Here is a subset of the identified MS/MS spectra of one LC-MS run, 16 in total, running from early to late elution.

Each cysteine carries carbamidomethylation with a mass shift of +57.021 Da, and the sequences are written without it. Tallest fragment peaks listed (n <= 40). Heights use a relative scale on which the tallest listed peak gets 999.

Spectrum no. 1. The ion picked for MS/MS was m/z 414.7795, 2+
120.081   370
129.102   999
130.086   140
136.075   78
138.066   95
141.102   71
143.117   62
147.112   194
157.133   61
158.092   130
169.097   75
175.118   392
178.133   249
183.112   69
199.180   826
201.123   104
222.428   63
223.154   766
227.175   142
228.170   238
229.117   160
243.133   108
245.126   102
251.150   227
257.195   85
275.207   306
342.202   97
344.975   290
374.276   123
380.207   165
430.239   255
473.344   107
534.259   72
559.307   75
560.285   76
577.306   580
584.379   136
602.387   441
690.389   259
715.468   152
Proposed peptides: {"LIEVVKK": 0.99}
Modified residues: none; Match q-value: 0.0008; Species: Mus musculus
Ions assigned:
120.081   370 "?"
129.102   999 "y1-H2O"
130.086   140 "y1-NH3"
136.075   78 "?"
138.066   95 "?"
141.102   71 "?"
143.117   62 "?"
147.112   194 "y1"
157.133   61 "?"
158.092   130 "?"
169.097   75 "?"
175.118   392 "?"
178.133   249 "?"
183.112   69 "?"
199.180   826 "a2"
201.123   104 "?"
222.428   63 "?"
223.154   766 "?"
227.175   142 "b2"
228.170   238 "?"
229.117   160 "?"
243.133   108 "?"
245.126   102 "?"
251.150   227 "?"
257.195   85 "y2-H2O"
275.207   306 "y2"
342.202   97 "internal IEV"
344.975   290 "?"
374.276   123 "y3"
380.207   165 "?"
430.239   255 "?"
473.344   107 "y4"
534.259   72 "?"
559.307   75 "?"
560.285   76 "?"
577.306   580 "?"
584.379   136 "y5-H2O"
602.387   441 "y5"
690.389   259 "?"
715.468   152 "y6"

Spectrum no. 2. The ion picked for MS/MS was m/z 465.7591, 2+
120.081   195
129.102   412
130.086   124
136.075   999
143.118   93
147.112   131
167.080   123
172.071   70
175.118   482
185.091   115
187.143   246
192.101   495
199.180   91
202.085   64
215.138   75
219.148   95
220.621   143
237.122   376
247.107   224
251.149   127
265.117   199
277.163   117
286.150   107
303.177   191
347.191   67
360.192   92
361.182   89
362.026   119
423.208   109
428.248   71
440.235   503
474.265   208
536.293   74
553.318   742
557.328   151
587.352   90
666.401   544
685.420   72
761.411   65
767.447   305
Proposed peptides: {"YTILHQR": 0.99}
Modified residues: none; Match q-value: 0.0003; Species: Mus musculus
Ions assigned:
120.081   195 "?"
129.102   412 "?"
130.086   124 "?"
136.075   999 "imm(Y)"
143.118   93 "?"
147.112   131 "?"
167.080   123 "?"
172.071   70 "?"
175.118   482 "y1"
185.091   115 "?"
187.143   246 "internal TI-CO"
192.101   495 "?"
199.180   91 "?"
202.085   64 "?"
215.138   75 "internal TI"
219.148   95 "?"
220.621   143 "?"
237.122   376 "a2"
247.107   224 "b2-H2O"
251.149   127 "internal LH"
265.117   199 "b2"
277.163   117 "y4 2+"
286.150   107 "y2-NH3"
303.177   191 "y2"
347.191   67 "?"
360.192   92 "b3-H2O"
361.182   89 "?"
362.026   119 "?"
423.208   109 "y3-NH3"
428.248   71 "?"
440.235   503 "y3"
474.265   208 "?"
536.293   74 "y4-NH3"
553.318   742 "y4"
557.328   151 "?"
587.352   90 "?"
666.401   544 "y5"
685.420   72 "?"
761.411   65 "?"
767.447   305 "y6"

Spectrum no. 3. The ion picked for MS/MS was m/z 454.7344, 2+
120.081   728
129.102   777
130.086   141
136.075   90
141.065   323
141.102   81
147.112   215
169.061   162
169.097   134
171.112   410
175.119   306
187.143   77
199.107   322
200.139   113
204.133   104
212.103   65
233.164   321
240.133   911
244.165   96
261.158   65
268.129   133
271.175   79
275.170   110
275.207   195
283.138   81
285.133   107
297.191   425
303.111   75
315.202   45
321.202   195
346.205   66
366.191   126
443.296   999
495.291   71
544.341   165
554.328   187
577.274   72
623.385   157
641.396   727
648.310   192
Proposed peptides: {"FLAACAAGK": 0.99}
Modified residues: only the fixed ones; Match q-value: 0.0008; Species: Mus musculus
Ions assigned:
120.081   728 "imm(F)"
129.102   777 "y1-H2O"
130.086   141 "y1-NH3"
136.075   90 "?"
141.065   323 "?"
141.102   81 "?"
147.112   215 "y1"
169.061   162 "?"
169.097   134 "?"
171.112   410 "?"
175.119   306 "?"
187.143   77 "?"
199.107   322 "?"
200.139   113 "?"
204.133   104 "y2"
212.103   65 "?"
233.164   321 "a2"
240.133   911 "?"
244.165   96 "?"
261.158   65 "b2"
268.129   133 "?"
271.175   79 "?"
275.170   110 "y3"
275.207   195 "?"
283.138   81 "?"
285.133   107 "?"
297.191   425 "?"
303.111   75 "internal AAC"
315.202   45 "?"
321.202   195 "?"
346.205   66 "y4"
366.191   126 "?"
443.296   999 "?"
495.291   71 "?"
544.341   165 "?"
554.328   187 "?"
577.274   72 "y6"
623.385   157 "?"
641.396   727 "?"
648.310   192 "y7"

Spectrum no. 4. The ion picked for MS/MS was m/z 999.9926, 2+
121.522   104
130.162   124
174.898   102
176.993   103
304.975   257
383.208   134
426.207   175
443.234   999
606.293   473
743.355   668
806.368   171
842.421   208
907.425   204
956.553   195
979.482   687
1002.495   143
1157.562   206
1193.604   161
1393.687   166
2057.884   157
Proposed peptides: {"[-17.0265]-QLTANTGHTIHVHYPGNR": 0.90}
Modified residues: cyclisation to pyroglutamate on the N-terminus; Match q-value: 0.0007; Species: Mus musculus
Ions assigned:
121.522   104 "?"
130.162   124 "?"
174.898   102 "?"
176.993   103 "?"
304.975   257 "?"
383.208   134 "?"
426.207   175 "y4-NH3"
443.234   999 "y4"
606.293   473 "y5"
743.355   668 "y6"
806.368   171 "b8"
842.421   208 "y7"
907.425   204 "b9"
956.553   195 "?"
979.482   687 "y8"
1002.495   143 "b10-H2O"
1157.562   206 "b11"
1193.604   161 "y10"
1393.687   166 "b13"
2057.884   157 "?"

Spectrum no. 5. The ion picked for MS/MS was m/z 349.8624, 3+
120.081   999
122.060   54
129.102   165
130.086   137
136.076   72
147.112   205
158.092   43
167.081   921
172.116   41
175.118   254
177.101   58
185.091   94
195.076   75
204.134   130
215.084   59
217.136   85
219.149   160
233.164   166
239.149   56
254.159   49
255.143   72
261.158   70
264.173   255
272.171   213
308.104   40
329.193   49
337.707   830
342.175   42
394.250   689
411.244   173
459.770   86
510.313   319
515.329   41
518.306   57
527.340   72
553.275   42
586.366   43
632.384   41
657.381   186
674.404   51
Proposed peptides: {"EMLFVRPR": 0.99}
Modified residues: none; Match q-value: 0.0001; Species: Mus musculus
Ions assigned:
120.081   999 "imm(F)"
122.060   54 "?"
129.102   165 "?"
130.086   137 "?"
136.076   72 "?"
147.112   205 "?"
158.092   43 "y1-NH3"
167.081   921 "?"
172.116   41 "?"
175.118   254 "y1"
177.101   58 "?"
185.091   94 "?"
195.076   75 "?"
204.134   130 "?"
215.084   59 "?"
217.136   85 "?"
219.149   160 "?"
233.164   166 "internal LF-CO"
239.149   56 "?"
254.159   49 "y2-H2O"
255.143   72 "y2-NH3"
261.158   70 "internal LF"
264.173   255 "y4 2+"
272.171   213 "y2"
308.104   40 "?"
329.193   49 "y5-NH3 2+"
337.707   830 "y5 2+"
342.175   42 "?"
394.250   689 "y6 2+"
411.244   173 "y3-NH3"
459.770   86 "y7 2+"
510.313   319 "y4-NH3"
515.329   41 "?"
518.306   57 "?"
527.340   72 "y4"
553.275   42 "?"
586.366   43 "?"
632.384   41 "?"
657.381   186 "y5-NH3"
674.404   51 "y5"

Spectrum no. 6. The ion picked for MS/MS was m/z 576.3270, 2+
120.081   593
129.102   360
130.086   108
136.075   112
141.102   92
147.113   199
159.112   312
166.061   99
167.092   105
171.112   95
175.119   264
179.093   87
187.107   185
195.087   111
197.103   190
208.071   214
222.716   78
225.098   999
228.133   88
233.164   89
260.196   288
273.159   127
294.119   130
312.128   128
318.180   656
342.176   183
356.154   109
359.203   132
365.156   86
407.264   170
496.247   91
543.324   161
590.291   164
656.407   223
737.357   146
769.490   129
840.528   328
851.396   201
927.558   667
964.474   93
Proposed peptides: {"SHSALLALPSR": 0.99}
Modified residues: none; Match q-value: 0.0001; Species: Mus musculus
Ions assigned:
120.081   593 "?"
129.102   360 "?"
130.086   108 "?"
136.075   112 "?"
141.102   92 "?"
147.113   199 "?"
159.112   312 "?"
166.061   99 "?"
167.092   105 "?"
171.112   95 "?"
175.119   264 "y1"
179.093   87 "?"
187.107   185 "?"
195.087   111 "?"
197.103   190 "a2"
208.071   214 "?"
222.716   78 "?"
225.098   999 "b2"
228.133   88 "?"
233.164   89 "?"
260.196   288 "?"
273.159   127 "?"
294.119   130 "b3-H2O"
312.128   128 "b3"
318.180   656 "?"
342.176   183 "y3-NH3"
356.154   109 "?"
359.203   132 "y3"
365.156   86 "b4-H2O"
407.264   170 "?"
496.247   91 "b5"
543.324   161 "y5"
590.291   164 "?"
656.407   223 "y6"
737.357   146 "?"
769.490   129 "y7"
840.528   328 "y8"
851.396   201 "?"
927.558   667 "y9"
964.474   93 "?"

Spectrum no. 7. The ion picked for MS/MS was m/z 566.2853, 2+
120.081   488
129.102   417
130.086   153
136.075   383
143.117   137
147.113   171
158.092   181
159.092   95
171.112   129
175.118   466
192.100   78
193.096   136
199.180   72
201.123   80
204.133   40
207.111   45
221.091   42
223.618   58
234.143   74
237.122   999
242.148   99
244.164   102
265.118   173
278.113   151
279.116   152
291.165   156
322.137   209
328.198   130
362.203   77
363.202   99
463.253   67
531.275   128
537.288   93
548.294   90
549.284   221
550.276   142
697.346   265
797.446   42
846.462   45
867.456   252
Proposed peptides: {"TYGIFSTASGK": 0.99}
Modified residues: none; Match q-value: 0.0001; Species: Mus musculus
Ions assigned:
120.081   488 "imm(F)"
129.102   417 "y1-H2O"
130.086   153 "y1-NH3"
136.075   383 "imm(Y)"
143.117   137 "internal GI-CO"
147.113   171 "y1"
158.092   181 "?"
159.092   95 "?"
171.112   129 "internal GI"
175.118   466 "?"
192.100   78 "?"
193.096   136 "internal YG-CO"
199.180   72 "?"
201.123   80 "?"
204.133   40 "y2"
207.111   45 "?"
221.091   42 "internal YG"
223.618   58 "y5-NH3 2+"
234.143   74 "?"
237.122   999 "a2"
242.148   99 "?"
244.164   102 "?"
265.118   173 "b2"
278.113   151 "?"
279.116   152 "?"
291.165   156 "y3"
322.137   209 "b3"
328.198   130 "?"
362.203   77 "y4"
363.202   99 "?"
463.253   67 "y5"
531.275   128 "?"
537.288   93 "?"
548.294   90 "?"
549.284   221 "?"
550.276   142 "y6"
697.346   265 "y7"
797.446   42 "?"
846.462   45 "?"
867.456   252 "y9"

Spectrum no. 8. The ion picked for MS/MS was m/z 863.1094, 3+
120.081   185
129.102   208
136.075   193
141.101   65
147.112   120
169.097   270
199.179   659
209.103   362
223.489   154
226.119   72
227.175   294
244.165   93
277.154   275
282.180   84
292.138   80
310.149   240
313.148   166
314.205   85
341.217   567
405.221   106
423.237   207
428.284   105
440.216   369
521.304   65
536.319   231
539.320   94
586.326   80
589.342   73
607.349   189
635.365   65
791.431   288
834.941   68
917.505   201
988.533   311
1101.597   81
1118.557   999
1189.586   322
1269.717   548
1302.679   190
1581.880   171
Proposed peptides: {"LLSSSGTSDASPAGSPALASYKPTPPK": 0.90}
Modified residues: none; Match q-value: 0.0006; Species: Mus musculus
Ions assigned:
120.081   185 "?"
129.102   208 "y1-H2O"
136.075   193 "imm(Y)"
141.101   65 "internal PA-CO"
147.112   120 "y1"
169.097   270 "internal PA"
199.179   659 "a2"
209.103   362 "?"
223.489   154 "?"
226.119   72 "internal PAG"
227.175   294 "b2"
244.165   93 "y2"
277.154   275 "?"
282.180   84 "internal PAL"
292.138   80 "?"
310.149   240 "?"
313.148   166 "internal SPAG"
314.205   85 "b3"
341.217   567 "y3"
405.221   106 "?"
423.237   207 "?"
428.284   105 "?"
440.216   369 "?"
521.304   65 "y5-H2O"
536.319   231 "?"
539.320   94 "y5"
586.326   80 "?"
589.342   73 "?"
607.349   189 "?"
635.365   65 "y12 2+"
791.431   288 "y16 2+"
834.941   68 "y17 2+"
917.505   201 "y8"
988.533   311 "y9"
1101.597   81 "?"
1118.557   999 "?"
1189.586   322 "?"
1269.717   548 "y12"
1302.679   190 "?"
1581.880   171 "y16"
Further peaks fit a co-eluting peptide: AHTLLAPPSASNATFAR, 2+, precursor 862.95. Ions: b2 209.103, b3 310.149, b4 423.237, b5 536.319, y11 1118.557, y12 1189.586, y13 1302.679

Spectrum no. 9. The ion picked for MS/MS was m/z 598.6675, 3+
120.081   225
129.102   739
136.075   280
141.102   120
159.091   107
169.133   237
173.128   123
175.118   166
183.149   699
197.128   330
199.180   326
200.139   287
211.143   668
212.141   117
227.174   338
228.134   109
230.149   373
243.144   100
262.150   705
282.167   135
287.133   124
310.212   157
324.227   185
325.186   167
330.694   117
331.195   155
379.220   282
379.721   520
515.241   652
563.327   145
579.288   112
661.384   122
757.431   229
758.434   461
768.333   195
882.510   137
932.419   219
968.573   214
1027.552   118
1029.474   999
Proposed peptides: {"VPLILTKPPQQAMDSR": 0.90}
Modified residues: none; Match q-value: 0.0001; Species: Mus musculus
Ions assigned:
120.081   225 "?"
129.102   739 "?"
136.075   280 "?"
141.102   120 "?"
159.091   107 "?"
169.133   237 "a2"
173.128   123 "?"
175.118   166 "y1"
183.149   699 "?"
197.128   330 "b2"
199.180   326 "?"
200.139   287 "?"
211.143   668 "?"
212.141   117 "?"
227.174   338 "?"
228.134   109 "?"
230.149   373 "?"
243.144   100 "?"
262.150   705 "y2"
282.167   135 "?"
287.133   124 "?"
310.212   157 "b3"
324.227   185 "internal PLI"
325.186   167 "?"
330.694   117 "?"
331.195   155 "?"
379.220   282 "?"
379.721   520 "?"
515.241   652 "y9 2+"
563.327   145 "?"
579.288   112 "y10 2+"
661.384   122 "?"
757.431   229 "?"
758.434   461 "?"
768.333   195 "?"
882.510   137 "?"
932.419   219 "y8"
968.573   214 "?"
1027.552   118 "?"
1029.474   999 "y9"

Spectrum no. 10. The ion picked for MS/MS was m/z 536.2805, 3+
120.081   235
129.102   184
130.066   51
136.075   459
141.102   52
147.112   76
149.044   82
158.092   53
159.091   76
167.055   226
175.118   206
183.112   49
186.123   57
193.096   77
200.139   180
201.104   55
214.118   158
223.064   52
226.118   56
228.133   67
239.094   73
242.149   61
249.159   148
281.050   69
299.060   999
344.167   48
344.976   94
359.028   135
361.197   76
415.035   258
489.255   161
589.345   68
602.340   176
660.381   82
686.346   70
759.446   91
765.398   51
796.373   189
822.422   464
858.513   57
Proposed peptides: {"NLDKNTVGYLQWR": 0.99}
Modified residues: none; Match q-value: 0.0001; Species: Mus musculus
Ions assigned:
120.081   235 "?"
129.102   184 "?"
130.066   51 "?"
136.075   459 "imm(Y)"
141.102   52 "?"
147.112   76 "?"
149.044   82 "?"
158.092   53 "y1-NH3"
159.091   76 "imm(W)"
167.055   226 "?"
175.118   206 "y1"
183.112   49 "?"
186.123   57 "?"
193.096   77 "?"
200.139   180 "a2"
201.104   55 "?"
214.118   158 "?"
223.064   52 "?"
226.118   56 "?"
228.133   67 "b2"
239.094   73 "?"
242.149   61 "?"
249.159   148 "?"
281.050   69 "?"
299.060   999 "?"
344.167   48 "y2-NH3"
344.976   94 "?"
359.028   135 "?"
361.197   76 "y2"
415.035   258 "?"
489.255   161 "y3"
589.345   68 "?"
602.340   176 "y4"
660.381   82 "?"
686.346   70 "b6"
759.446   91 "?"
765.398   51 "y5"
796.373   189 "?"
822.422   464 "y6"
858.513   57 "?"
Further peaks fit a co-eluting peptide: VNVVAPGFIR, 2+, precursor 536.32. Ions: b2 214.118, y5 589.345, y6 660.381, y7 759.446, y8 858.513

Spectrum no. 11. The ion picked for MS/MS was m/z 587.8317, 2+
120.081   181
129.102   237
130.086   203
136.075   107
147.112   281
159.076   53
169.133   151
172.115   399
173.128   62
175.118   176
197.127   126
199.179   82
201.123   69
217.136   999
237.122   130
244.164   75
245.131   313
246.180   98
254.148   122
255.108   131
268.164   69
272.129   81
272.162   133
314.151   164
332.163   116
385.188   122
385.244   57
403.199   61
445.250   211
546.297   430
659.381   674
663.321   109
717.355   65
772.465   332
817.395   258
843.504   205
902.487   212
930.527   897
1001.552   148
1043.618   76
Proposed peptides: {"MLSAILTGVNR": 0.99}
Modified residues: none; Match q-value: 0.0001; Species: Mus musculus
Ions assigned:
120.081   181 "?"
129.102   237 "?"
130.086   203 "?"
136.075   107 "?"
147.112   281 "?"
159.076   53 "internal SA"
169.133   151 "?"
172.115   399 "?"
173.128   62 "internal LS-CO"
175.118   176 "y1"
197.127   126 "?"
199.179   82 "?"
201.123   69 "internal LS"
217.136   999 "a2"
237.122   130 "?"
244.164   75 "?"
245.131   313 "b2"
246.180   98 "?"
254.148   122 "?"
255.108   131 "?"
268.164   69 "?"
272.129   81 "?"
272.162   133 "?"
314.151   164 "b3-H2O"
332.163   116 "b3"
385.188   122 "b4-H2O"
385.244   57 "internal LSAI"
403.199   61 "b4"
445.250   211 "y4"
546.297   430 "y5"
659.381   674 "y6"
663.321   109 "?"
717.355   65 "?"
772.465   332 "y7"
817.395   258 "?"
843.504   205 "y8"
902.487   212 "?"
930.527   897 "y9"
1001.552   148 "?"
1043.618   76 "y10"

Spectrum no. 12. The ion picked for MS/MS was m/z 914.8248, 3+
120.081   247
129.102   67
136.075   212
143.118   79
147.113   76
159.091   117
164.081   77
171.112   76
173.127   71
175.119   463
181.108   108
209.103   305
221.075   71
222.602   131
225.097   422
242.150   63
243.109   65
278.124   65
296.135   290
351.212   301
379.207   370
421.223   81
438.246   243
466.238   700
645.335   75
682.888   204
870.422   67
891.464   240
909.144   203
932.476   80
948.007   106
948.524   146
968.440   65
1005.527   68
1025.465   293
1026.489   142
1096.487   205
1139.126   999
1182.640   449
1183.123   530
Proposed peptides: {"AVAHSPTALISGGTDTHLVIRPLMER": 0.90}
Modified residues: none; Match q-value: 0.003; Species: Mus musculus
Ions assigned:
120.081   247 "?"
129.102   67 "?"
136.075   212 "?"
143.118   79 "a2"
147.113   76 "?"
159.091   117 "?"
164.081   77 "?"
171.112   76 "b2"
173.127   71 "?"
175.119   463 "y1"
181.108   108 "?"
209.103   305 "y3-H2O 2+"
221.075   71 "?"
222.602   131 "?"
225.097   422 "internal HS"
242.150   63 "b3"
243.109   65 "?"
278.124   65 "internal AHS-H2O"
296.135   290 "internal AHS"
351.212   301 "a4"
379.207   370 "b4"
421.223   81 "?"
438.246   243 "a5"
466.238   700 "b5"
645.335   75 "y5"
682.888   204 "y11 2+"
870.422   67 "?"
891.464   240 "y16 2+"
909.144   203 "precursor-NH3 3+"
932.476   80 "?"
948.007   106 "y17 2+"
948.524   146 "?"
968.440   65 "?"
1005.527   68 "?"
1025.465   293 "?"
1026.489   142 "?"
1096.487   205 "?"
1139.126   999 "y21 2+"
1182.640   449 "y22 2+"
1183.123   530 "?"

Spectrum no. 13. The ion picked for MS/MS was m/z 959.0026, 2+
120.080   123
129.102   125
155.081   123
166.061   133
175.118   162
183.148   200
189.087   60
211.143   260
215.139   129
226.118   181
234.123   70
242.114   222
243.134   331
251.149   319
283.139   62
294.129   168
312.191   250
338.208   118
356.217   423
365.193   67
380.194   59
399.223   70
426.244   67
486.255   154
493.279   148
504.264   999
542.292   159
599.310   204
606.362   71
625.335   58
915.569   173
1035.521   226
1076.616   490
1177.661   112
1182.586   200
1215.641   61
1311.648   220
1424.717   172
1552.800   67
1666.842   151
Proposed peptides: {"IHNKLEFPQIIYMDR": 0.99}
Modified residues: none; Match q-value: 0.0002; Species: Mus musculus
Ions assigned:
120.080   123 "imm(F)"
129.102   125 "?"
155.081   123 "?"
166.061   133 "?"
175.118   162 "y1"
183.148   200 "?"
189.087   60 "?"
211.143   260 "?"
215.139   129 "?"
226.118   181 "?"
234.123   70 "?"
242.114   222 "?"
243.134   331 "?"
251.149   319 "b2"
283.139   62 "?"
294.129   168 "?"
312.191   250 "?"
338.208   118 "?"
356.217   423 "?"
365.193   67 "b3"
380.194   59 "?"
399.223   70 "?"
426.244   67 "?"
486.255   154 "?"
493.279   148 "b4"
504.264   999 "?"
542.292   159 "?"
599.310   204 "?"
606.362   71 "b5"
625.335   58 "?"
915.569   173 "?"
1035.521   226 "y8"
1076.616   490 "?"
1177.661   112 "?"
1182.586   200 "y9"
1215.641   61 "?"
1311.648   220 "y10"
1424.717   172 "y11"
1552.800   67 "y12"
1666.842   151 "y13"
Further peaks fit a co-eluting peptide: HELLLGAAGAGPGAGPQQATPGALLQAGPPR, 3+, precursor 958.51. Ions: y4 426.244, y6 625.335, y11 1076.616, y12 1177.661, b14 1215.641

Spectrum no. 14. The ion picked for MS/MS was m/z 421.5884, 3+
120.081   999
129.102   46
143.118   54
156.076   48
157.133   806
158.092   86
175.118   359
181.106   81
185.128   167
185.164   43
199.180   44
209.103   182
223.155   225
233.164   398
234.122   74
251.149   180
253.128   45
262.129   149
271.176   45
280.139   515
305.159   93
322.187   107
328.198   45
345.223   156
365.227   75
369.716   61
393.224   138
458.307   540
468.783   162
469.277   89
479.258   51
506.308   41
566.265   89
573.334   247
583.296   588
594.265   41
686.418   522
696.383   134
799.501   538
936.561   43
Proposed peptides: {"ALAAHLLDLGLR": 0.99}
Modified residues: none; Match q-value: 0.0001; Species: Mus musculus
Ions assigned:
120.081   999 "?"
129.102   46 "?"
143.118   54 "?"
156.076   48 "?"
157.133   806 "a2"
158.092   86 "y1-NH3"
175.118   359 "y1"
181.106   81 "internal AH-CO"
185.128   167 "b2"
185.164   43 "?"
199.180   44 "?"
209.103   182 "internal AH"
223.155   225 "internal HL-CO"
233.164   398 "?"
234.122   74 "?"
251.149   180 "internal HL"
253.128   45 "?"
262.129   149 "?"
271.176   45 "y2-NH3"
280.139   515 "internal AAH"
305.159   93 "?"
322.187   107 "internal AHL"
328.198   45 "y3-NH3"
345.223   156 "y3"
365.227   75 "?"
369.716   61 "?"
393.224   138 "internal LAAH"
458.307   540 "y4"
468.783   162 "y8 2+"
469.277   89 "?"
479.258   51 "internal HLLD"
506.308   41 "?"
566.265   89 "?"
573.334   247 "y5"
583.296   588 "?"
594.265   41 "?"
686.418   522 "y6"
696.383   134 "?"
799.501   538 "y7"
936.561   43 "y8"

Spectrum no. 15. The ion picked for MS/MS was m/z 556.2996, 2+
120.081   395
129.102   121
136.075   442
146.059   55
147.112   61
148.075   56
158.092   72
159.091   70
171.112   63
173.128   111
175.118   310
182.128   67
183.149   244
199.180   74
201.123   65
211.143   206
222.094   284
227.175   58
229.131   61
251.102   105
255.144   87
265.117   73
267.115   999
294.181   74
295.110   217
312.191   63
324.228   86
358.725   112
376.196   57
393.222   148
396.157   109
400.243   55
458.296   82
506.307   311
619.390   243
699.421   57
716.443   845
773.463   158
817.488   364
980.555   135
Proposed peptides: {"MYTPLLFAR": 0.99}
Modified residues: none; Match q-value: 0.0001; Species: Mus musculus
Ions assigned:
120.081   395 "imm(F)"
129.102   121 "?"
136.075   442 "imm(Y)"
146.059   55 "?"
147.112   61 "?"
148.075   56 "?"
158.092   72 "y1-NH3"
159.091   70 "?"
171.112   63 "?"
173.128   111 "?"
175.118   310 "y1"
182.128   67 "?"
183.149   244 "internal PL-CO"
199.180   74 "internal LL-CO"
201.123   65 "?"
211.143   206 "internal PL"
222.094   284 "?"
227.175   58 "internal LL"
229.131   61 "y2-NH3"
251.102   105 "?"
255.144   87 "?"
265.117   73 "internal YT"
267.115   999 "a2"
294.181   74 "internal TPL-H2O"
295.110   217 "b2"
312.191   63 "internal TPL"
324.228   86 "internal PLL"
358.725   112 "y6 2+"
376.196   57 "y3-NH3"
393.222   148 "y3"
396.157   109 "b3"
400.243   55 "y7-H2O 2+"
458.296   82 "?"
506.307   311 "y4"
619.390   243 "y5"
699.421   57 "y6-NH3"
716.443   845 "y6"
773.463   158 "?"
817.488   364 "y7"
980.555   135 "y8"

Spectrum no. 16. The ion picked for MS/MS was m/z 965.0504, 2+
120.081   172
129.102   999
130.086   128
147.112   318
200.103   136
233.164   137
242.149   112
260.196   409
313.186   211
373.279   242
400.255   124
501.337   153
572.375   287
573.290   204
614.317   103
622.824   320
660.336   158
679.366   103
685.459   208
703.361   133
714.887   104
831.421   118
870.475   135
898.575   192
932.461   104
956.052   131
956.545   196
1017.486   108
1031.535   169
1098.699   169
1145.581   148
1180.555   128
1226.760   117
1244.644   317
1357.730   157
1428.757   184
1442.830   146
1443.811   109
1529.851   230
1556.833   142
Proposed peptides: {"KTGLSSEQTVNVLAQILK": 0.99}
Modified residues: none; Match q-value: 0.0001; Species: Mus musculus
Ions assigned:
120.081   172 "?"
129.102   999 "y1-H2O"
130.086   128 "y1-NH3"
147.112   318 "y1"
200.103   136 "internal AQ"
233.164   137 "?"
242.149   112 "internal QI"
260.196   409 "y2"
313.186   211 "internal VNV"
373.279   242 "y3"
400.255   124 "b4"
501.337   153 "y4"
572.375   287 "y5"
573.290   204 "b11 2+"
614.317   103 "b12-NH3 2+"
622.824   320 "b12 2+"
660.336   158 "?"
679.366   103 "b13 2+"
685.459   208 "y6"
703.361   133 "b7"
714.887   104 "b14 2+"
831.421   118 "b8"
870.475   135 "?"
898.575   192 "y8"
932.461   104 "b9"
956.052   131 "precursor-H2O 2+"
956.545   196 "precursor-NH3 2+"
1017.486   108 "?"
1031.535   169 "b10"
1098.699   169 "y10"
1145.581   148 "b11"
1180.555   128 "?"
1226.760   117 "y11"
1244.644   317 "b12"
1357.730   157 "b13"
1428.757   184 "b14"
1442.830   146 "y13"
1443.811   109 "?"
1529.851   230 "y14"
1556.833   142 "b15"

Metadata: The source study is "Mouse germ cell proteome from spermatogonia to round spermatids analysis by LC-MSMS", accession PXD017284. Taxon: Mus musculus. Sample details: material: male germ cells; fraction: fraction 5. Enzyme used for proteolysis: trypsin. Fragmentation was carried out by HCD, with Q Exactive HF as the instrument.